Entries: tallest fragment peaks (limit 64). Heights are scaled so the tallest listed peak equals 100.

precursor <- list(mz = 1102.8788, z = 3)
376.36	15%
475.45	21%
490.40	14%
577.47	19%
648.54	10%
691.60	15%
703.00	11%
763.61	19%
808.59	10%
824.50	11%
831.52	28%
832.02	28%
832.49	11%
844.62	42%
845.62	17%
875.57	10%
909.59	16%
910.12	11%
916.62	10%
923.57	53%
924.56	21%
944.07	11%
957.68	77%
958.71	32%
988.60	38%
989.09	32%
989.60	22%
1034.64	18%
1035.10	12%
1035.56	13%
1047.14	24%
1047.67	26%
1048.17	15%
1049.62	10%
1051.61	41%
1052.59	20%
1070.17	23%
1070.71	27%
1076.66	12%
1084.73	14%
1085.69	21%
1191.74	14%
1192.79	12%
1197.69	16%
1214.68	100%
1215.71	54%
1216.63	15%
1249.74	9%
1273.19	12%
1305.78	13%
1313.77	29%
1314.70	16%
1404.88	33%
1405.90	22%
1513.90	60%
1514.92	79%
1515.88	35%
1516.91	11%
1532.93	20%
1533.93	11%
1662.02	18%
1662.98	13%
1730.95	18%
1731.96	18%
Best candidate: [TMT6plex]-IDGDTIIFSNVQESSSAVYQC[Carbamidomethyl]N[Deamidated]ASNK[TMT6plex] - firm, 98%
Modifications: a TMT 6/10/11-plex tag on the N-terminus, carbamidomethylation on C21, deamidation on N22 and a TMT 6/10/11-plex tag on K26
Theoretical neutral mass: 3305.6127 Da
Precursor mass error: +0.6 ppm
Backbone bonds with an ion: 16 of 25
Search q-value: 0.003
Observed mass: 3305.615 Da
Residues whose order the peaks leave open: I1-I6, F8-S9, S14-A17
Interpreted peaks: y1 376.36, y2 490.40, y3 577.47, y4 648.54, b11 2+ 703.00, y5 763.61, b13 2+ 831.52, b6 844.62, b6 isotope 845.62, b15-H2O 2+ 909.59, y6 923.57, y6 isotope 924.56, b7 957.68, b7 isotope 958.71, b17-H2O 2+ 988.60, y7-NH3 1034.64, b18 2+ 1047.14, y17-H2O 2+ 1049.62, y7 1051.61, y7 isotope 1052.59, b9 1191.74, y8-NH3 1197.69, y8 1214.68, y8 isotope 1215.71, b10 1305.78, y9 1313.77, y9 isotope 1314.70, b11 1404.88, b11 isotope 1405.90, b12-H2O 1514.92, b12-H2O isotope 1515.88, b12 1532.93, b12 isotope 1533.93, b13 1662.02, b13 isotope 1662.98, b14-H2O 1730.95, b14-H2O isotope 1731.96

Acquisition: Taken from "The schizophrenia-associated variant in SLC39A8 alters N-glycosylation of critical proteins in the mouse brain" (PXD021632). Experimental condition: organism: Mus musculus; material: cerebral cortex; time: adult; extract: N-glycopeptides (HILIC and multi-lectin enrichment, PNGase F deglycosylated); fraction: 8. Enzymatic digestion was performed using trypsin. Spectra from Orbitrap Fusion Lumos, fragmentation method CID. Low-resolution MS/MS; allow 0.5 m/z on fragment masses.